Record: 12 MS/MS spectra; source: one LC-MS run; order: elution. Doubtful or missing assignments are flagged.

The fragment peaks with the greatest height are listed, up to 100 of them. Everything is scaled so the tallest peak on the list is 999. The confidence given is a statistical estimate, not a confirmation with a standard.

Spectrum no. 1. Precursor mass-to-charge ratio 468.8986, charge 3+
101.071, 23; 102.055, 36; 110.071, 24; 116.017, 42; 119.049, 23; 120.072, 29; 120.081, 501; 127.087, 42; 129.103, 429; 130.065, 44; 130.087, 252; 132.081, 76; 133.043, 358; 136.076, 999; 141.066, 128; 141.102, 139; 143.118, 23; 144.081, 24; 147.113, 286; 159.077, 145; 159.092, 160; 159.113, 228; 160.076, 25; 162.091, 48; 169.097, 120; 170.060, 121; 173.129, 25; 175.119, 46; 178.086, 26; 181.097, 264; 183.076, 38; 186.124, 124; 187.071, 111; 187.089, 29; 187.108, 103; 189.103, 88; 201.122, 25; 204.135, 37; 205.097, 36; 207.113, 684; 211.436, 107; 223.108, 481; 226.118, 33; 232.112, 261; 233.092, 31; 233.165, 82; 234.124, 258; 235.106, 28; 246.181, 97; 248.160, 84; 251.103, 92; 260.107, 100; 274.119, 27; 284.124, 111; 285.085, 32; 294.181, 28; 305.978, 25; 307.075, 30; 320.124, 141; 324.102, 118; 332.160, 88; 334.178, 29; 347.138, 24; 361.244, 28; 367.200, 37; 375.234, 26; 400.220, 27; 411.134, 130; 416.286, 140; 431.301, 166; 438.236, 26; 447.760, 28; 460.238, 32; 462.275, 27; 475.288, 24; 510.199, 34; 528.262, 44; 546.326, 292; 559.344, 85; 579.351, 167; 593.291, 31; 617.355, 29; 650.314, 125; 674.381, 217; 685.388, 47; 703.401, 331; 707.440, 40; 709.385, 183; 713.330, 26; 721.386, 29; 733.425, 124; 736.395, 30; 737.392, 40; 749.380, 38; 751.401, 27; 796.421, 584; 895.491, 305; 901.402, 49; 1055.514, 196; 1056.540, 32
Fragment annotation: y1 +K 147.113, y2 +V 246.181, y3 +K(+57.02) 431.301, y4 +D 546.326, y5 +Y 709.385, y6 +S 796.421, y7 +V 895.491, y8 +C(+57.02) 1055.514, y8^2+ 528.262, b2 +VS 187.108, b4 +YC(+57.02) 510.199, y1-H2O 129.103, y1-NH3 130.087, b2-H2O 169.097, b3-H2O 332.160, a2 159.113, int. C(+57.02)VS 347.138, int. DK(+57.02)V 400.220, int. SYC(+57.02) 411.134, immonium C(cam) 133.043, immonium Y 136.076
Possible peptides:
1. VSYC(+57.02)VSYDK(+57.02)VK (0.75)

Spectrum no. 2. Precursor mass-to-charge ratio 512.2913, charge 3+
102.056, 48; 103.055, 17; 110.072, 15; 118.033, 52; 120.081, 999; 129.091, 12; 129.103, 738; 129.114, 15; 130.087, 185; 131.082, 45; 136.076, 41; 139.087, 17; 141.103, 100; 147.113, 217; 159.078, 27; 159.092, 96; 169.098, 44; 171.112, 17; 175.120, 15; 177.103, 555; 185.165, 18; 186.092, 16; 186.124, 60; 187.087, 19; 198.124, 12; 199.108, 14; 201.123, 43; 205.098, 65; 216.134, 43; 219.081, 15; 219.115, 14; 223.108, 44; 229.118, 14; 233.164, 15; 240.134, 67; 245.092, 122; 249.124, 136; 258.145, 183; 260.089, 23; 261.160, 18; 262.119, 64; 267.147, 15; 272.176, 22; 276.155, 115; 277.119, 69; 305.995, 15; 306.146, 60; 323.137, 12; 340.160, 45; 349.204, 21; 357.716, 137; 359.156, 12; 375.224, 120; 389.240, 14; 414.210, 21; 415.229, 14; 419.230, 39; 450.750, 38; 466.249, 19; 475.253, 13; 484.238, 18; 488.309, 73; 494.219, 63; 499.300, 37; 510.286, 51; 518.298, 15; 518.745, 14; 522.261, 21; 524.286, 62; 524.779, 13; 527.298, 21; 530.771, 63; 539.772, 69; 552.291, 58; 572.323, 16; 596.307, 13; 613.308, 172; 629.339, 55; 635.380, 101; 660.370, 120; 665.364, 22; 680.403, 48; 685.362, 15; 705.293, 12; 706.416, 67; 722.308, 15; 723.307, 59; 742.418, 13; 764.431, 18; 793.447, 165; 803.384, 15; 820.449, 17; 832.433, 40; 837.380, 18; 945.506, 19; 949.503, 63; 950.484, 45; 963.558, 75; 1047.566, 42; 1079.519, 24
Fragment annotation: y1 +K 147.113, y2 +E 276.155, y3 +V 375.224, y4 +I 488.309, y5 +F 635.380, y6 +A 706.416, y7 +S 793.447, y9 +GI 963.558, y12^2+ +GNK(+57.02) 660.370, b2 +SK 216.134, b5 +GNK(+57.02) 572.323, b6 +G 629.339, b7 +I 742.418, b8^2+ +S 415.229, b9^2+ +A 450.750, b10 +F 1047.566, b10^2+ 524.286, y1-H2O 129.103, y1-NH3 130.087, y2-H2O 258.145, b2-H2O 198.124, b2-NH3 199.108, int. SAF 306.146, int. GNK(+57.02)G 414.210, int. ISAF 419.230, immonium E 102.056, immonium F 120.081
Possible peptides:
1. SKGNK(+57.02)GISAFIVEK (0.70)

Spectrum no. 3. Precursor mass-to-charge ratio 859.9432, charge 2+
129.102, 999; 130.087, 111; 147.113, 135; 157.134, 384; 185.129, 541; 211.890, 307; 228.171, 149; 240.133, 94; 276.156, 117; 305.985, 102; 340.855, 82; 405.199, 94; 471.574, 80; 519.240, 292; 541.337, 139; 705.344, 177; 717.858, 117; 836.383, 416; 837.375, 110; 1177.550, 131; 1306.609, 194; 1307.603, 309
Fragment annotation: y1 +K 147.113, y2 +E 276.156, y3 +E 405.199, y4 +N 519.240, y6 +SV 705.344, y7 +M 836.383, y10 +NNI 1177.550, y11 +E 1306.609, y12^2+ +K 717.858, b2 +AI 185.129, b5 +VKE 541.337, y1-H2O 129.102, y1-NH3 130.087, a2 157.134, int. VK 228.171, y11 isotope 1307.603
Possible peptides:
1. AIVKENNIMSVNEEK with an M+1 precursor (0.99)
PTMs: none
Organism: Clostridioides difficile
Residues whose order the peaks leave open: A1-I2, N6-I8, S10-V11

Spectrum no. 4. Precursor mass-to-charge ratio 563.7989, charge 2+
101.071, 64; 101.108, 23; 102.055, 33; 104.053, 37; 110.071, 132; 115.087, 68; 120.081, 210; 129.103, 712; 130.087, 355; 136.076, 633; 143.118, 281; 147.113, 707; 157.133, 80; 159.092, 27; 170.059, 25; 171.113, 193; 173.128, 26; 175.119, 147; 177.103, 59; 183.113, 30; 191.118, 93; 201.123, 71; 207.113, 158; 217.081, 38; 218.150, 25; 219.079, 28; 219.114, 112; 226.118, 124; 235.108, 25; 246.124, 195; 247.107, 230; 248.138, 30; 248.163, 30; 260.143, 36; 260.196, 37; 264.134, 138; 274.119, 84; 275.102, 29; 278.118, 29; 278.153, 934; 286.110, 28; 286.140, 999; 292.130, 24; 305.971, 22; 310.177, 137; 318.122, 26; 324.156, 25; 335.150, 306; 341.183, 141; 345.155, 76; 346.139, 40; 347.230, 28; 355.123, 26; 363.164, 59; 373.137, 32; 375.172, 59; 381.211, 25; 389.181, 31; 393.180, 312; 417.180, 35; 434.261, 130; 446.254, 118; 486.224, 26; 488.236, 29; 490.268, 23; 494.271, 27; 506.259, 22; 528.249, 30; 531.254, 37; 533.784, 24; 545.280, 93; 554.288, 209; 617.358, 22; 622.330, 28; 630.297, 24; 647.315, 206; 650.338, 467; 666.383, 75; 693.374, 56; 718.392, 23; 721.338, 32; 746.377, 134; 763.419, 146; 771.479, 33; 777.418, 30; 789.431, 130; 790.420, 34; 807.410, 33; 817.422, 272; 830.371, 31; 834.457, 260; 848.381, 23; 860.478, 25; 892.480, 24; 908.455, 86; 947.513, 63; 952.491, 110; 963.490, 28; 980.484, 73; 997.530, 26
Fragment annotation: y1 +K 147.113, y2 +L 260.196, y3 +S 347.230, y4 +S 434.261, y6 +SE 650.338, y7 +I 763.419, y8 +A 834.457, y9 +Y 997.530, b2 +QY 292.130, b3 +A 363.164, y1-H2O 129.103, y1-NH3 130.087, y8-NH3 817.422, y9-NH3 980.484, b2-H2O 274.119, b2-NH3 275.102, b3-H2O 345.155, b3-NH3 346.139, b5-H2O 545.280, b8-H2O 848.381, a1 101.071, a2 264.134, precursor-H2O^2+ 554.288, immonium K 101.108, immonium E 102.055, immonium Y 136.076
Possible peptides:
1. QYAISESSLK with an M+1 precursor (0.90)
PTMs: none
Organism: Clostridioides difficile
Residues whose order the peaks leave open: S5-E6

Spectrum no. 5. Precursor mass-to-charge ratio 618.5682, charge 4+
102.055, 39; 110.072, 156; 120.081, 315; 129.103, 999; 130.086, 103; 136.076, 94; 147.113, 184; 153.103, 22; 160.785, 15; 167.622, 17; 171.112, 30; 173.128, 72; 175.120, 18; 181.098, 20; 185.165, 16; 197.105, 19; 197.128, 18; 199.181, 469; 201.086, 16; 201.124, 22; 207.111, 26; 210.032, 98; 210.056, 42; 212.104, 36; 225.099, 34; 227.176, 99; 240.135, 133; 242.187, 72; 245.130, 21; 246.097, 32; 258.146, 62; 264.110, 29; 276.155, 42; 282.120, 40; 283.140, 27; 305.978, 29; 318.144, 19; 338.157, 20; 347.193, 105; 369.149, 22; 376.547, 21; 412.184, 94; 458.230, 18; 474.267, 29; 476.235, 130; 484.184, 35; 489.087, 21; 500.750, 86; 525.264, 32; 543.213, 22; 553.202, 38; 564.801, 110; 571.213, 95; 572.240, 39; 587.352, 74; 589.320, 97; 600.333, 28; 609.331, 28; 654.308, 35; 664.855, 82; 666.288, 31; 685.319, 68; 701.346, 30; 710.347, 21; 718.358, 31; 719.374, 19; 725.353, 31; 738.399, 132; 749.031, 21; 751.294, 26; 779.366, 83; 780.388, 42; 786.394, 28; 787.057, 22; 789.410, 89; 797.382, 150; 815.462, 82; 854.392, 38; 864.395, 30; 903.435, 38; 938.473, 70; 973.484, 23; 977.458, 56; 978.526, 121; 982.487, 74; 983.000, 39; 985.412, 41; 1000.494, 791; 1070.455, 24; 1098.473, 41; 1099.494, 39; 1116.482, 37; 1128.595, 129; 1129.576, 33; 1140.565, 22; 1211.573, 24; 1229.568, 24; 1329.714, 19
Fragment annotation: y1 +K 147.113, y2 +E 276.155, y3 +A 347.193, y4 +E 476.235, y5 +I 589.320, y6 +E 718.358, y7 +A 789.410, y8 +N 903.435, y9 +P 1000.494, y9^2+ 500.750, y10 +K 1128.595, y10^2+ 564.801, y12^2+ +SI 664.855, y13^2+ +F 738.399, y17^2+ 938.473, y22^3+ 786.394, b2 +II 227.176, b7 710.347, b8 +S 797.382, b12 1229.568, y1-H2O 129.103, y1-NH3 130.086, y2-H2O 258.146, y4-H2O 458.230, y9-H2O 982.487, y18-NH3^2+ 973.484, b8-H2O 779.366, b10-H2O 977.458, b12-H2O 1211.573, a2 199.181, int. IG 171.112, int. SI-CO 173.128, int. SH-CO 197.105, int. AE 201.086, int. SI 201.124, int. PN 212.104, int. SH 225.099, int. IK 242.187, int. GSH-H2O 264.110, int. GSH 282.120, int. PNA 283.140, int. GSHS 369.149, int. PNAE 412.184, int. PNAEI 525.264, int. PNAEIE 654.308, immonium E 102.055, immonium H 110.072, immonium F 120.081
Possible peptides:
1. IIGSHSDSPTFSIKPNAEIEAEK with an M+1 precursor (0.99)
PTMs: none
Organism: Clostridioides difficile
Residues whose order the peaks leave open: G3-S6, P9-T10

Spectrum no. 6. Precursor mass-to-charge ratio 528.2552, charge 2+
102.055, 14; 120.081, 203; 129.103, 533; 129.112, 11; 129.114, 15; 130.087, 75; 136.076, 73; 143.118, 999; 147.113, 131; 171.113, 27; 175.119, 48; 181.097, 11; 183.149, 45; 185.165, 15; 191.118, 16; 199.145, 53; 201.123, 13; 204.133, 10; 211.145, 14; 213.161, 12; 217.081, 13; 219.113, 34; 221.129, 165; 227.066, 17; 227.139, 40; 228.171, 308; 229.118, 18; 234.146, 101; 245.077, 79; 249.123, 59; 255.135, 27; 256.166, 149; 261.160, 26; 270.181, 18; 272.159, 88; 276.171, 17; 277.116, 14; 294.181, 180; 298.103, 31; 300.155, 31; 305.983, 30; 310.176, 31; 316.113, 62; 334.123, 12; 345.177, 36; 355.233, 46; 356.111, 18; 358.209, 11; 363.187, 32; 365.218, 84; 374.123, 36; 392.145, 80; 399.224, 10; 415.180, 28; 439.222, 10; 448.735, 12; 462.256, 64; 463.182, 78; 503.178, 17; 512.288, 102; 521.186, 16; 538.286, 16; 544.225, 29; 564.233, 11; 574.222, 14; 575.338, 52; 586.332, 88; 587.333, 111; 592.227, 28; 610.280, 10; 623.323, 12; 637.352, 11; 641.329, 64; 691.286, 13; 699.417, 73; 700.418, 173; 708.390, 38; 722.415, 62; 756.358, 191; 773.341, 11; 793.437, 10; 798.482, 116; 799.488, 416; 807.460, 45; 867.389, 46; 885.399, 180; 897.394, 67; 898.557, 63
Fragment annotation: y1 +K 147.113, y2 +F 294.181, y3 +A 365.218, y4 +F 512.288, y5 +E 641.329, y6 +D 756.358, y7 +E 885.399, b1 +(+57.02)-I 171.113, b2 +E 300.155, b3 +D 415.180, b4 +E 544.225, b5 +F 691.286, y1-H2O 129.103, y1-NH3 130.087, y2-H2O 276.171, y5-H2O 623.323, y7-H2O 867.389, a1 143.118, a2 272.159, int. DEF 392.145, int. DEFA 463.182, int. EDEF 521.186, immonium E 102.055, immonium F 120.081
Possible peptides:
1. (+57.02)-IEDEFAFK (0.90)
PTMs: carbamidomethylation on the N-terminus
Organism: Clostridioides difficile
Residues whose order the peaks leave open: none

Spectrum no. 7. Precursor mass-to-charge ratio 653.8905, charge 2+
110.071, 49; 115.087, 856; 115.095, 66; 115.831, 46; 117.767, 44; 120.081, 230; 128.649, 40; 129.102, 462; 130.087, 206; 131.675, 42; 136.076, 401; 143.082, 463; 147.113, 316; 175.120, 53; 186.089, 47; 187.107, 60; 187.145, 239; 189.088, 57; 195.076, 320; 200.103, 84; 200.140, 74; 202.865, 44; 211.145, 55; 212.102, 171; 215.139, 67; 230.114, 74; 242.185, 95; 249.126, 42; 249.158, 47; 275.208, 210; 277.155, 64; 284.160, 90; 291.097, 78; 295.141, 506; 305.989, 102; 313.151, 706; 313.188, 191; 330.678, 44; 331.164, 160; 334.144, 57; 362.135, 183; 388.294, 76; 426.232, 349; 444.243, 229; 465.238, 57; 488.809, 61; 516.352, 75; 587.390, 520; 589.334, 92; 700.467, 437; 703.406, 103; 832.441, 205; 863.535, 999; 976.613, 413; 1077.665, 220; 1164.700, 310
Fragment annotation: y1 +K 147.113, y2 +K 275.208, y3 +I 388.294, y4 +Q 516.352, y5 +A 587.390, y6 +I 700.467, y7 +Y 863.535, y8 +L 976.613, y8^2+ 488.809, y9 +T 1077.665, y10 +S 1164.700, b1 +(+43.01)-V 143.082, b2 +S 230.114, b3 +T 331.164, b4 +L 444.243, y1-H2O 129.102, y1-NH3 130.087, b2-H2O 212.102, b3-H2O 313.151, b4-H2O 426.232, a1 115.087, int. TL-CO 187.145, int. ST 189.088, int. AQ 200.103, int. TL 215.139, int. IK 242.185, int. LY-CO 249.158, int. LY 277.155, int. IAQ 313.188, int. STLY 465.238, immonium Y 136.076
Possible peptides:
1. (+43.01)-VSTLYIAQIKK (0.90)
PTMs: carbamylation on the N-terminus
Residues whose order the peaks leave open: none

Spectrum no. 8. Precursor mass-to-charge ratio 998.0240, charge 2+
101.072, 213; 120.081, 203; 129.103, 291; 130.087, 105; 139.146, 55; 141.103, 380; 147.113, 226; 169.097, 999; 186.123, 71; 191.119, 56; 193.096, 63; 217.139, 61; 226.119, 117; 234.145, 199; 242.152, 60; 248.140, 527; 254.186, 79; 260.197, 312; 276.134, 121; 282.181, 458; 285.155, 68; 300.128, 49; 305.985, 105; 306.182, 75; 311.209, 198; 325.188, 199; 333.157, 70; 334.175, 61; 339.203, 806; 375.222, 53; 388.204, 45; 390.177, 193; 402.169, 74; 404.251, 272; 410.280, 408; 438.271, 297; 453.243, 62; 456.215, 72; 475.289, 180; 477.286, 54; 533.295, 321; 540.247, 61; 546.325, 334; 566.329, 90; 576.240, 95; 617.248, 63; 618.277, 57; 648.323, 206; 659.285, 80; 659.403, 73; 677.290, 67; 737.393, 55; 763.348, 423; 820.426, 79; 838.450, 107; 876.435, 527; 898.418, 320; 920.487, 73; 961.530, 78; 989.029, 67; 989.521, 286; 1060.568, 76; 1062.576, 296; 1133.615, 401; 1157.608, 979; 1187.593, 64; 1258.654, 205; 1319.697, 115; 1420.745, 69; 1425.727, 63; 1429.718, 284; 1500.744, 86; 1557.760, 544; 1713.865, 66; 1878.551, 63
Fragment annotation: y1 +K 147.113, y2 +I 260.197, y3 +D 375.222, y5 +SA 533.295, y6 +D 648.323, y7 +D 763.348, y8 +I 876.435, y9 +I 989.521, y10 +A 1060.568, y11 +P 1157.608, y12 +T 1258.654, y14 +GN 1429.718, y15 +A 1500.744, y16 +G 1557.760, y18 +GV 1713.865, b2 +PA 169.097, b3 +I 282.181, b4 +G 339.203, b5 +V 438.271, b7 +GA 566.329, b9 +GN 737.393, b10 +T 838.450, y1-H2O 129.103, y1-NH3 130.087, b6-H2O 477.286, b10-H2O 820.426, a2 141.103, a3 254.186, a4 311.209, a5 410.280, precursor-H2O^2+ 989.029, int. AIG 242.152, int. GVGA 285.155
Possible peptides:
1. PAIGVGAGNTPAIIDDSADIK (0.99)
PTMs: none
Organism: Clostridioides difficile
Residues whose order the peaks leave open: P1-A2, G8-N9, S17-A18

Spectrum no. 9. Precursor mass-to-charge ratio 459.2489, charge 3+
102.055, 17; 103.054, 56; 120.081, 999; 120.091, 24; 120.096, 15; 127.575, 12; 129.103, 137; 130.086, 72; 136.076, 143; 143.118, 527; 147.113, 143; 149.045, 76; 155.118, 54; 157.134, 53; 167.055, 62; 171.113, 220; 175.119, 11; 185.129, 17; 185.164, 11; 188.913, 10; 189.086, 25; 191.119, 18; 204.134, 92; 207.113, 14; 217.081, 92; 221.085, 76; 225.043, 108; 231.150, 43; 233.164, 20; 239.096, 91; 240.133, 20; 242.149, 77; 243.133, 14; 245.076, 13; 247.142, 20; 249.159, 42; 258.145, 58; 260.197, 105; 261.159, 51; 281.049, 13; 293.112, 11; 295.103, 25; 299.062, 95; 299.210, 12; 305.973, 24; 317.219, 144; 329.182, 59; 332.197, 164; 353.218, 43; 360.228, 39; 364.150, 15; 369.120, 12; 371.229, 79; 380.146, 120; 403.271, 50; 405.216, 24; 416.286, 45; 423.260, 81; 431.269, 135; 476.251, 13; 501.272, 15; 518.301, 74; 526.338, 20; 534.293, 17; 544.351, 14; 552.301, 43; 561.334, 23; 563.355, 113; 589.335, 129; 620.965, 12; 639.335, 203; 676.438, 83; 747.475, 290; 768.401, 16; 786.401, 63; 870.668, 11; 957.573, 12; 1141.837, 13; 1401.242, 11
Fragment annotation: y1 +K 147.113, y2 +L 260.197, y3 +Y 423.260, y4 +E 552.301, y5 +S 639.335, y6 +F 786.401, b2 +KE 258.145, b3 +L 371.229, b4 +F 518.301, b5 +A 589.335, y1-H2O 129.103, y1-NH3 130.086, y4-H2O 534.293, b2-H2O 240.133, b3-H2O 353.218, b4-NH3 501.272, int. LFA 332.197, int. FSE 364.150, int. SEY 380.146, immonium E 102.055, immonium F 120.081, immonium Y 136.076
Possible peptides:
1. KELFAFSEYLK with an M+1 precursor (0.99)
PTMs: none
Organism: Clostridioides difficile
Residues whose order the peaks leave open: K1-E2

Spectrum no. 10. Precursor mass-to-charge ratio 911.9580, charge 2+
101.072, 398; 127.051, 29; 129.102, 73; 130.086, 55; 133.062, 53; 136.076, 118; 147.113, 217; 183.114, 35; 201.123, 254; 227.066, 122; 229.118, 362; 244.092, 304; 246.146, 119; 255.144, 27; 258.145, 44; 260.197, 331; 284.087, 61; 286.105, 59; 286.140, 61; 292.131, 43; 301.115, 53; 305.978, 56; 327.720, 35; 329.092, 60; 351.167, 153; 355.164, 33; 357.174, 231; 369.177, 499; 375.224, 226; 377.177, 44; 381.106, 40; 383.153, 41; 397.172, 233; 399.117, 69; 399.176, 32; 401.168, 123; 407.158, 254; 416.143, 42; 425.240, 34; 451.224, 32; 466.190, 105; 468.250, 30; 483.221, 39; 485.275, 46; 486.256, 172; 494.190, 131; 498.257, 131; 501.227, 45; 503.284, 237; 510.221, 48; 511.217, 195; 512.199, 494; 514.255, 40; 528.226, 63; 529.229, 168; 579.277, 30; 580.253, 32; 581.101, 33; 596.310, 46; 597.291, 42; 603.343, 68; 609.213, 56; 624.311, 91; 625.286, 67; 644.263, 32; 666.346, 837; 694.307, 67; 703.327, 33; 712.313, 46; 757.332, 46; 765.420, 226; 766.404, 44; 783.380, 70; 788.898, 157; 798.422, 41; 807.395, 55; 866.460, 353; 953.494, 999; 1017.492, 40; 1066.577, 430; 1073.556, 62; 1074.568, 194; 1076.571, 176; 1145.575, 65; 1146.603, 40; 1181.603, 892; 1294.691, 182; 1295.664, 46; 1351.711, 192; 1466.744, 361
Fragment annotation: y1 +K 147.113, y2 +I 260.197, y3 +D 375.224, y4 +Q 503.284, y5 +Y 666.346, y6 +V 765.420, y7 +T 866.460, y8 +S 953.494, y9 +L 1066.577, y10 +D 1181.603, y11 +I 1294.691, y12 +G 1351.711, y13 +N(+0.98) 1466.744, b2 +ID 229.118, b3 +Q 357.174, b5 +N(+0.98)G 529.229, b7 +ID 757.332, y1-H2O 129.102, y1-NH3 130.086, y4-H2O 485.275, y4-NH3 486.256, y8-H2O^2+ 468.250, y14-H2O^2+ 788.898, b5-H2O 511.217, b5-NH3 512.199, b6-NH3 625.286, a2 201.123, a5 501.227, int. DQ 244.092, int. N(+0.98)GI 286.140, int. YQ 292.131, int. QN(+0.98)G 301.115, int. N(+0.98)GID 401.168, int. YQD 407.158, int. DQN(+0.98)G 416.143, immonium Q 101.072, immonium Y 136.076
Possible peptides:
1. IDQN(+0.98)GIDLSTVYQDIK (0.99)
PTMs: deamidation on N4
Organism: Clostridioides difficile
Residues whose order the peaks leave open: I1-D2

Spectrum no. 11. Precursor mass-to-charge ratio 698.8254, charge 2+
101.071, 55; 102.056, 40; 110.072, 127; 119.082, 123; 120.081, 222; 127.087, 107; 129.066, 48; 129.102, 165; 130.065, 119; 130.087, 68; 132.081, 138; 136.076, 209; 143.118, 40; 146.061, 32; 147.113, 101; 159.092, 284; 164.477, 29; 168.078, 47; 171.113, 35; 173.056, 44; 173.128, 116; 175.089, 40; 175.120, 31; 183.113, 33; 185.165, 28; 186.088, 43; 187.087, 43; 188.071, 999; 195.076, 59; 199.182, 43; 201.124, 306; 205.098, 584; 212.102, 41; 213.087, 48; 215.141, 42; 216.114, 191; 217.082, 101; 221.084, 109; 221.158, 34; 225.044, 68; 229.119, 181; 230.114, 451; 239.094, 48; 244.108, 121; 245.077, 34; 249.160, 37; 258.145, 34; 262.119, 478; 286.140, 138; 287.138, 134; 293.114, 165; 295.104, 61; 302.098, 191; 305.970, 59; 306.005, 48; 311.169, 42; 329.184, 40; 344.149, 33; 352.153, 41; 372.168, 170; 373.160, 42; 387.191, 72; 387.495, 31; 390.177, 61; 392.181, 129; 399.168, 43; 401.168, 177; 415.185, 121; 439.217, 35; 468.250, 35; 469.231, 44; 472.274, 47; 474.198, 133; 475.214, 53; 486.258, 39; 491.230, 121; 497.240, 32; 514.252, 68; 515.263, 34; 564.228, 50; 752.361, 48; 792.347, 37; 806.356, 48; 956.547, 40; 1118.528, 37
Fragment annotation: y1 +W 205.098, y2 +G 262.119, y3 +Q 390.177, y4 +T 491.230, b2 +IG 171.113, b3 +D 286.140, b4 +E 415.185, b5 +V 514.252, b7 +YE 806.356, y1-H2O 187.087, y2-H2O 244.108, y3-H2O 372.168, y4-NH3 474.198, a2 143.118, a3 258.145, a4 387.191, a5 486.258, int. TQG 287.138, int. GDE 302.098, int. VTQ-H2O 311.169, int. VTQ 329.184, int. EVY 392.181, int. GDEV 401.168, immonium Q 101.071, immonium E 102.056, immonium Y 136.076, immonium W 159.092
Possible peptides:
1. IGDEVYEVTQGW with an M+1 precursor (0.99)
PTMs: none
Organism: Clostridioides difficile
Residues whose order the peaks leave open: I1-G2, Y6-E7

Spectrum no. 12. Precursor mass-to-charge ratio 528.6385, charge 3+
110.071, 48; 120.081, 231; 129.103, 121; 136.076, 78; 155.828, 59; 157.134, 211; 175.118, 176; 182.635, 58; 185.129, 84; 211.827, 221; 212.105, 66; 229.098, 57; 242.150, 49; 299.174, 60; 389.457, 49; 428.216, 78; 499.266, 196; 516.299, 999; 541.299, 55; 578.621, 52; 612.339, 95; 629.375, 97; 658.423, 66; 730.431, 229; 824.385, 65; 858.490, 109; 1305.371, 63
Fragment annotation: y1 +R 175.118, y4 +PML 516.299, y5 +I 629.375, y6 +T 730.431, y7 +Q 858.490, b2 +IA 185.129, b4 +EN 428.216, b5 +I 541.299, b6 +A 612.339, y4-NH3 499.266, a2 157.134, int. IQ 242.150, int. NIA 299.174
Possible peptides:
1. IAENIAIQTIPMLR with an M+1 precursor (0.99)
PTMs: none
Organism: Clostridioides difficile
Residues whose order the peaks leave open: I1-A2, E3-N4, P11-L13

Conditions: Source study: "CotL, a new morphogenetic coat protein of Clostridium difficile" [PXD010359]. Organism: Clostridioides difficile 630. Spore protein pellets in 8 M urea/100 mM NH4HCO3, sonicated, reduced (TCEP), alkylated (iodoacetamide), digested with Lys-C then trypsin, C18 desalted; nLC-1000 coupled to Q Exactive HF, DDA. Sample details: strain: 630; material: spores; extract: total spore proteins, urea 8 M. Digestion was done with trypsin. Tandem mass spectra were obtained on Q Exactive HF by means of HCD fragmentation.